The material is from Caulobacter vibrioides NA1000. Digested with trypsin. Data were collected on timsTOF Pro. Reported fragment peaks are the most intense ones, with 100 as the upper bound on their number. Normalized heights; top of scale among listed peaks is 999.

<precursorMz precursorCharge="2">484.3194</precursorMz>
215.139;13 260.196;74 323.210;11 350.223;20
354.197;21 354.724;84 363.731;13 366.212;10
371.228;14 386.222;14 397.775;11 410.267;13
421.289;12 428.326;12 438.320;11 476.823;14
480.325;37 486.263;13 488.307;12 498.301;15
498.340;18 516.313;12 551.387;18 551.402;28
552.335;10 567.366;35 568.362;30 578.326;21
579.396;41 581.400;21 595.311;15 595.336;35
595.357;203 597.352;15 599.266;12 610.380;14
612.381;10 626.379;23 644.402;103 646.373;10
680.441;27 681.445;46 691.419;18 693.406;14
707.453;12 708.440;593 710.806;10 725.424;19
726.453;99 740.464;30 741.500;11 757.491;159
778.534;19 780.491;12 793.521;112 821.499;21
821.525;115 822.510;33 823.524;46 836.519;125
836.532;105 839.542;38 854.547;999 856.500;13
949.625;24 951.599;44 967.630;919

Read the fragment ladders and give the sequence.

The precursor has m/z 484.3194 and charge 2+, which gives a neutral mass of 966.624 Da.

Stepping through the y ions from the C-terminus, beginning from water plus a proton (19.018):
y2 260.196: +241.178 = a mass that would fit K + L/I
y4 488.307: +228.111 = a mass that would fit D + L/I, or E + V, or M + P
y5 644.402: +156.095 = R
y6 757.491: +113.089 = L/I
y7 854.547: +97.056 = P
Final y -> MH+: 113.08 = L/I

In the b series, reading runs from the N-terminus and begins at a proton (1.007):
b? 480.325: +479.318 = a gap (residues unknown)
b? 579.396: +99.071 = V
b? 708.440: +129.044 = E
b? 821.525: +113.085 = L/I
How far from the last b ion to MH+ minus water? 128.10 = K

Matched to LPIRVELK, 966.623 Da calc. The steps do not tell L from I, so the letters chosen there are not shown by the ladders.

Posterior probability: 0.99
Fragment annotation: 854.547 -> y7; 967.630 -> precursor; 708.440 -> b6; 595.357 -> PIRVE internal; 757.491 -> y6; 821.525 -> b7; 836.532 -> y7-H2O; 644.402 -> y5; 354.724 -> b6²⁺; 260.196 -> y2; 579.396 -> b5; 480.325 -> b4; 740.464 -> y6-NH3; 551.402 -> a5; 680.441 -> a6; 691.419 -> b6-NH3; 498.301 -> IRVE internal; 371.228 -> y3-H2O; 488.307 -> y4